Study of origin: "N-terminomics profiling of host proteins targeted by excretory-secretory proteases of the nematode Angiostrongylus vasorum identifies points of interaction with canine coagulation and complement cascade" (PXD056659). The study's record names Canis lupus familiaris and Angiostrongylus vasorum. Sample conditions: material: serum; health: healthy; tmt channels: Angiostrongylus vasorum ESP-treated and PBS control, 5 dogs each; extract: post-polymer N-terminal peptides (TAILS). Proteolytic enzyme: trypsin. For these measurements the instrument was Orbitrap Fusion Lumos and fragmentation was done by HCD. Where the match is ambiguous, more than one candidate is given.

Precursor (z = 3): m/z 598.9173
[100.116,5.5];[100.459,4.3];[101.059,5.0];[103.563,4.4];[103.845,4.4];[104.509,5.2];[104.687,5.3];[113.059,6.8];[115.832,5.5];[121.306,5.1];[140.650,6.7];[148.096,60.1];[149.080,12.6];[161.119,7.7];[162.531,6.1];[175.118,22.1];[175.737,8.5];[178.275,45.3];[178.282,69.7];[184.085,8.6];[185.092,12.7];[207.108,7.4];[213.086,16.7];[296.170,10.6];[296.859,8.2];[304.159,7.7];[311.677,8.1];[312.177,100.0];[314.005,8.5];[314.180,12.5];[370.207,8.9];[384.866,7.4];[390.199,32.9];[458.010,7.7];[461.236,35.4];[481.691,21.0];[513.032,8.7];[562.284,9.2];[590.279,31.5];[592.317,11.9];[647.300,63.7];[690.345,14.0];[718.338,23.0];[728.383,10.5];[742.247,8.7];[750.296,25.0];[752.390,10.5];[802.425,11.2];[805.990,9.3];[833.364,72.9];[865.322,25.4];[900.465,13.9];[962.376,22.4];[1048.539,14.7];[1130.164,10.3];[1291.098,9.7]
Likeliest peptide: (tmt)-C(cam)AEGADPDC(cam)YDHR
Reliability: very high, 99%
Precursor mass error: +0.0 ppm; Intensity explained: 52%; Bonds covered: 10 of 12; Source protein: Vitamin D-binding protein (GC, A0A8P0TJY2); Specificity: one end was not made by the enzyme; Order taken from the database: C9-D11
Marked peaks: 175.118 -> y1, 312.177 -> y2, 750.296 -> y5, 865.322 -> y6, 962.376 -> y7, 481.691 -> y7++, 390.199 -> b1, 461.236 -> b2, 590.279 -> b3, 647.300 -> b4, 718.338 -> b5, 833.364 -> b6, 562.284 -> a3, 690.345 -> a5, 185.092 -> internal-DP-CO, 213.086 -> internal-DP